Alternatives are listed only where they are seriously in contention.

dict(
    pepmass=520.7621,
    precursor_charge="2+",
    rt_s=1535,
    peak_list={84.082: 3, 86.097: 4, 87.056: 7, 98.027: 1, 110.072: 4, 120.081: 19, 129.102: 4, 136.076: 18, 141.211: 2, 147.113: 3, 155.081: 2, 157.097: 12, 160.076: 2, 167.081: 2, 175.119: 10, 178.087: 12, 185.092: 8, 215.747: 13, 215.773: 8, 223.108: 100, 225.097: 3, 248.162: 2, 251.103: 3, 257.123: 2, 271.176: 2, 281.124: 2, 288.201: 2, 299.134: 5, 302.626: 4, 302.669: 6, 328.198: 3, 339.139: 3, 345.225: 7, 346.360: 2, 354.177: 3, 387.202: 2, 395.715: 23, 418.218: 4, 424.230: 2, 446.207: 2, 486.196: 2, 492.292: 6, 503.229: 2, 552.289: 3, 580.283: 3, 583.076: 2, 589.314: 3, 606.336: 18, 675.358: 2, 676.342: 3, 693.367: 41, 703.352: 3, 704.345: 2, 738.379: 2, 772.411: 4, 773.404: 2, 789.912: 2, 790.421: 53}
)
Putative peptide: SYPSNFGIR
How sure: 0.99
Modified residues: none | Chemical formula: C47H69N13O14 | Error: +0.9 ppm | Explained intensity: 77% | Bonds covered: 7 of 8 | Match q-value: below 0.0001 | Species: Echinococcus multilocularis | Order not shown by the fragments: S1-Y2
Fragment annotation: 86.10 imm L/I; 87.06 imm N; 120.08 imm F; 136.08 imm Y; 157.10 internal PS-CO; 167.08 internal PS-H2O; 175.12 y(1); 185.09 internal PS; 223.11 a(2); 251.10 b(2); 271.18 y(2)-NH3; 281.12 internal PSN-H2O; 288.20 y(2); 299.13 internal PSN; 328.20 y(3)-NH3; 345.23 y(3); 387.20 y(7)-NH3^2; 395.72 y(7)^2; 492.29 y(4); 589.31 y(5)-NH3; 606.34 y(5); 675.36 y(6)-H2O; 676.34 y(6)-NH3; 693.37 y(6); 772.41 y(7)-H2O; 790.42 y(7)

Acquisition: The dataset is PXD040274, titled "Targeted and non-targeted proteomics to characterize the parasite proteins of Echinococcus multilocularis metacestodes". Sampled organism(s): Echinococcus multilocularis. Experimental condition: material: metacestode vesicle tissue; method: nanoLC C18, Q Exactive, data-dependent label-free. Digested with trypsin. Note that fragmentation was by HCD.